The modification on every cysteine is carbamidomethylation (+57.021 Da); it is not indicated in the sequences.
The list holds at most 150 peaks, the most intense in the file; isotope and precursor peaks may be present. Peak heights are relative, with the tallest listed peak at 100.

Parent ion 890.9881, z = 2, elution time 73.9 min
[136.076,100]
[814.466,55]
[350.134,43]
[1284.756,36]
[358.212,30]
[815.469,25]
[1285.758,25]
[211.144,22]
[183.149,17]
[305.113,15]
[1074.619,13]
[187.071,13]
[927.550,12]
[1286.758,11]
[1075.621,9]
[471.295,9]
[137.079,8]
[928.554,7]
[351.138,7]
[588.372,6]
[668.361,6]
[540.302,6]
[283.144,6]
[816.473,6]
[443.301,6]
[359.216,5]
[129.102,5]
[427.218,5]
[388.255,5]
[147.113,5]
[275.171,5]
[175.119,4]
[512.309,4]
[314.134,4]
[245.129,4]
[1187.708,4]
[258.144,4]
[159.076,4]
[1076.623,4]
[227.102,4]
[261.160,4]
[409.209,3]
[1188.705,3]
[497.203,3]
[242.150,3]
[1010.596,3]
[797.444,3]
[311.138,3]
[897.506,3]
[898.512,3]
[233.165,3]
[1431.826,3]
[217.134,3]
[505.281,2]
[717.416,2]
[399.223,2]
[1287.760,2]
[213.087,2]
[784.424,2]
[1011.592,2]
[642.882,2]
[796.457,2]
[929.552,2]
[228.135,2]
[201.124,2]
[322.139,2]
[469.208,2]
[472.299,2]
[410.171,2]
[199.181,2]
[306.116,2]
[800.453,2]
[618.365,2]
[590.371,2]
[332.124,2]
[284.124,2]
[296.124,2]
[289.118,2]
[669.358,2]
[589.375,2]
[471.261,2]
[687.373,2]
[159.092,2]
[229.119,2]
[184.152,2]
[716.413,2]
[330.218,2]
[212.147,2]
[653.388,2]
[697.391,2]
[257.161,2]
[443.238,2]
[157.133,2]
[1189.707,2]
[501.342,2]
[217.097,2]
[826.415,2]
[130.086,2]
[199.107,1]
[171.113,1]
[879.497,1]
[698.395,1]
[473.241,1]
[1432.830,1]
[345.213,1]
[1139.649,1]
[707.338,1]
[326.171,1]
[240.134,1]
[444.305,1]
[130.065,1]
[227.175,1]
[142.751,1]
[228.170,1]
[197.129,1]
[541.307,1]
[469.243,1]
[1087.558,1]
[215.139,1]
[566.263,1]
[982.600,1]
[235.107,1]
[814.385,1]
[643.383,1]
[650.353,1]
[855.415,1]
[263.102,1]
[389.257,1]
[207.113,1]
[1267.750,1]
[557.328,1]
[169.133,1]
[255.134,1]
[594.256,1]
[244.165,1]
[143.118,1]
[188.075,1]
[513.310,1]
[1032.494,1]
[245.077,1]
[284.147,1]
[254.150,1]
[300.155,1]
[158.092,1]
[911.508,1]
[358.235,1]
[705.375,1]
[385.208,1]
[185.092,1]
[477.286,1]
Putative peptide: N[Deamidated]AYFPLFIPESLLQK, probability 0.98
Modifications: deamidation on N1
Elemental formula: C87H129N17O23
Theoretical neutral mass: 1779.9447 Da
Precursor mass error: +9.5 ppm
Organism: Tepidanaerobacter acetatoxydans
Order taken from the database: N1-A2
Fragment matches: 147.113 y1 +K | 275.171 y2 +Q | 388.255 y3 +L | 501.342 y4 +L | 588.372 y5 +S | 717.416 y6 +E | 814.466 y7 +P | 927.550 y8 +I | 1074.619 y9 +F | 1187.708 y10 +L | 1284.756 y11 +P | 642.882 y11++ | 1431.826 y12 +F | 716.413 y12++ | 187.071 b2 +N[Deamidated]A | 350.134 b3 +Y | 497.203 b4 +F | 594.256 b5 +P | 707.338 b6 +L | 129.102 y1-H2O | 130.086 y1-NH3 | 257.161 y2-H2O | 258.144 y2-NH3 | 796.457 y7-H2O | 797.444 y7-NH3 | 399.223 y7-NH3++ | 332.124 b3-H2O | 159.076 a2 | 322.139 a3 | 469.208 a4 | 566.263 a5 | 183.149 internal-PL-CO | 199.107 internal-PE-CO | 199.181 internal-LL-CO | 201.124 internal-SL | 207.113 internal-AY-CO | 211.144 internal-PL | 217.134 internal-FP-CO | 227.102 internal-PE | 227.175 internal-LL | 233.165 internal-LF-CO | 235.107 internal-AY | 242.150 internal-LQ | 245.129 internal-FP | 261.160 internal-LF | 283.144 internal-YF-CO | 296.124 internal-PES-H2O | 311.138 internal-YF | 314.134 internal-PES | 358.212 internal-FPL | 427.218 internal-IPES | 471.295 internal-PLFI | 505.281 internal-FPLF | 540.302 internal-PESLL | 668.361 internal-PESLLQ | 697.391 internal-PLFIPE | 136.076 Y immonium | 137.079 Y immonium M+1 | 184.152 internal-PL-CO M+1 | 188.075 b2 M+1 | 212.147 internal-PL M+1 | 284.147 internal-YF-CO M+1 | 351.138 b3 M+1 | 359.216 internal-FPL M+1 | 389.257 y3 M+1 | 472.299 internal-PLFI M+1 | 541.307 internal-PESLL M+1 | 589.375 y5 M+1 | 643.383 y11++ M+1 | 669.358 internal-PESLLQ M+1 | 698.395 internal-PLFIPE M+1 | 815.469 y7 M+1 | 816.473 y7 M+2 | 928.554 y8 M+1 | 929.552 y8 M+2 | 1075.621 y9 M+1 | 1076.623 y9 M+2 | 1188.705 y10 M+1 | 1189.707 y10 M+2 | 1285.758 y11 M+1 | 1286.758 y11 M+2 | 1287.760 y11 M+3 | 1432.830 y12 M+1

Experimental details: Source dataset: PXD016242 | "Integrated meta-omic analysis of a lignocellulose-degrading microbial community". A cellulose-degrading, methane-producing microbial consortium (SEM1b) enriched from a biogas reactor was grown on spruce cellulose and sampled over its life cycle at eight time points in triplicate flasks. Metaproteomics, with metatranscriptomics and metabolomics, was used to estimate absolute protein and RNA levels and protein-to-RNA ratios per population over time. Sample conditions: organism: SEM1b microbial consortium (Ruminiclostridium thermocellum, Coprothermobacter proteolyticus, Methanothermobacter thermautotrophicus and others); material: cells from culture; medium: spruce cellulose medium; time: 23 h. Digestion protease: trypsin. MS/MS on Q Exactive, fragmentation by HCD.